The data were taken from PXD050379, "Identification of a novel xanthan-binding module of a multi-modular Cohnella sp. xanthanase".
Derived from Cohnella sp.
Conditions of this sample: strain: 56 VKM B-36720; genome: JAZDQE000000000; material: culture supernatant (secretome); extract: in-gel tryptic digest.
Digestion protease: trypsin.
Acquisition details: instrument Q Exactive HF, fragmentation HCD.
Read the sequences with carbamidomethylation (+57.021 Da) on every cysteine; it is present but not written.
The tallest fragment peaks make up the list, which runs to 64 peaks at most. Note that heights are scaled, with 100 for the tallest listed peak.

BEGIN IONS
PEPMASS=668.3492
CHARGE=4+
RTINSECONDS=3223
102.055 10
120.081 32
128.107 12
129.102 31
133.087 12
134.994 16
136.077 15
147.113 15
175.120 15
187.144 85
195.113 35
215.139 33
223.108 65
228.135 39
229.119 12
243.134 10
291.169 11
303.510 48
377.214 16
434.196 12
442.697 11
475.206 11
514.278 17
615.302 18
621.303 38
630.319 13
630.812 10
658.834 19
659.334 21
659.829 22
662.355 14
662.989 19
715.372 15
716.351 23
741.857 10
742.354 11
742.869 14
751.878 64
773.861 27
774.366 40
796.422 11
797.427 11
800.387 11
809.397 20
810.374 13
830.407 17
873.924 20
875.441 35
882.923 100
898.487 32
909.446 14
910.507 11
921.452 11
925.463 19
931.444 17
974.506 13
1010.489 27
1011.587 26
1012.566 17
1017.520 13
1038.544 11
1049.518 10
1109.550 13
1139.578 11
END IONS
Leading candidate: TLETKPDLIIDDGGDLVTM[Oxidation]LHTTR
How sure: 99%
PTMs: oxidation on M19 | Formula: C114H192N30O41S | Calculated mass: 2669.3582 Da | Backbone bonds with an ion: 13 of 23 | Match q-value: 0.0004 | Observed mass: 2669.368 Da | Residues whose order the peaks leave open: T1-L2, E3-K5, P6-L8, G14-L16, T18-L20
Fragment assignments: 175.12 (y1), 377.21 (y3), 514.28 (y4), 875.44 (y7), 974.51 (y8), 630.32 (y11++), 658.83 (y12++), 716.35 (y13++), 773.86 (y14++), 830.41 (y15++), 1049.52 (y19++), 215.14 (b2), 898.49 (b8), 1011.59 (b9), 910.51 (y8-CH4SO), 187.14 (a2), 102.06 (imm. E), 659.33 (y12++ iso1), 774.37 (y14++ iso1)